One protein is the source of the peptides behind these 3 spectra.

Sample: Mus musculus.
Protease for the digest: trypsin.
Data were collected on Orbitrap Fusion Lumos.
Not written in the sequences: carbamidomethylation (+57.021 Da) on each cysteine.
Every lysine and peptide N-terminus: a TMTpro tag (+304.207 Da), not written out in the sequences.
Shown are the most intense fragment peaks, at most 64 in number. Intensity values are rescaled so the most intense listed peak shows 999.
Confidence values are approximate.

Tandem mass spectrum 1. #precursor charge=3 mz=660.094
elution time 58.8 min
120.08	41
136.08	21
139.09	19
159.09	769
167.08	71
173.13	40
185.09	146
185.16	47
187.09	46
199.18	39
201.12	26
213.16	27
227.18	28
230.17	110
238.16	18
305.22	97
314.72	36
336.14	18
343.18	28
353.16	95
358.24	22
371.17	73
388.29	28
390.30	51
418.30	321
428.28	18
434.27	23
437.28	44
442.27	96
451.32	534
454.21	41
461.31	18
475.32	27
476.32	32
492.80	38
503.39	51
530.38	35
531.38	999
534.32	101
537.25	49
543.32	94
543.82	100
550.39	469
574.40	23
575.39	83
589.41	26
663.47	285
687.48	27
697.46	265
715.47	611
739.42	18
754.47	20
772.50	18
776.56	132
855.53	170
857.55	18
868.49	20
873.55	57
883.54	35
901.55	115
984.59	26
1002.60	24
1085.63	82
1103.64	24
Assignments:
159.09: W immonium
167.08: int PS-H2O
173.13: int TV-CO
185.09: int PS
185.16: int VI-CO
199.18: int IL-CO
201.12: int TV
213.16: int VI
227.18: int IL
305.22: whole tag
353.16: int PSW-H2O
371.17: int PSW
390.30: a1
418.30: b1
451.32: y1
503.39: a2
531.38: b2
550.39: y2
663.47: y3
687.48: a4
697.46: b4-H2O
715.47: b4
776.56: y4
873.55: a5
883.54: b5-H2O
901.55: b5
984.59: b6-H2O
1002.60: b6
1085.63: b7-H2O
1103.64: b7
Peptide call: LIPSWTTVILVK
Est. probability: 0.99

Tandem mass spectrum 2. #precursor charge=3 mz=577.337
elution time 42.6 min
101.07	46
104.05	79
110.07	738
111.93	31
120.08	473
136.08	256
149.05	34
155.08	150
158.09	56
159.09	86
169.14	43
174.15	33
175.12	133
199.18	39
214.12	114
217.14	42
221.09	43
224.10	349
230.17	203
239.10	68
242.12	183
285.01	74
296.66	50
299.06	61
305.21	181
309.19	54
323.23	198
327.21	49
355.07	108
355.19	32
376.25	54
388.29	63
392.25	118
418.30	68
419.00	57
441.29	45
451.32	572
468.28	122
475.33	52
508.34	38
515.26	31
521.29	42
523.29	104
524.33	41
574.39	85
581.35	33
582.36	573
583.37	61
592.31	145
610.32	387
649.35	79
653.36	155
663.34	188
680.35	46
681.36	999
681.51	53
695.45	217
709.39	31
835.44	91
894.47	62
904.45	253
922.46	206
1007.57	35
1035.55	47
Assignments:
104.05: M immonium
155.08: int PG
224.10: int PGS-H2O
242.12: int PGS
305.21: whole tag
392.25: b1
451.32: y1
468.28: y6-NH3²⁺
523.29: b2
582.36: y2
592.31: b3-H2O
610.32: b3
653.36: a4
663.34: b4-H2O
681.36: b4
695.45: y3
894.47: a7
904.45: b7-H2O
922.46: b7
1035.55: b8
Peptide call: SMSAPGSLLMK
Est. probability: 0.99

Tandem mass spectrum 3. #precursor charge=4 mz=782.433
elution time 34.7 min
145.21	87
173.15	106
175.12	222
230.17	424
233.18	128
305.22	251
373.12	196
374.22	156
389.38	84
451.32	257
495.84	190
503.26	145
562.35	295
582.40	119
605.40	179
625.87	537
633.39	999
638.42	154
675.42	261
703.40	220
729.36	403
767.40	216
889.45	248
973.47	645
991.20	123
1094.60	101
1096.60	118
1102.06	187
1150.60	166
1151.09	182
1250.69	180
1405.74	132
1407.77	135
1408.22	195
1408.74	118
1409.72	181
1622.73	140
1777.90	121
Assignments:
175.12: y1
305.22: whole tag
373.12: int PCD
374.22: y3
495.84: b4²⁺
503.26: y4
625.87: b6²⁺
675.42: b7²⁺
703.40: y9²⁺
729.36: y6
889.45: y12²⁺
973.47: y8
1777.90: y12
Peptide call: KGPVMEVPCDKPFPEEQAR
Est. probability: 0.99

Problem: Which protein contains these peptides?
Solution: Calcium/calmodulin-dependent protein kinase kinase 1 (Camkk1, Q8VBY2).

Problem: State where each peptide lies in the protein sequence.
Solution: KGPVMEVPCDKPFPEEQAR (235-253), LIPSWTTVILVK (440-451), SMSAPGSLLMK (473-483).

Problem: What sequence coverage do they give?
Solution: 42/505 residues (8%).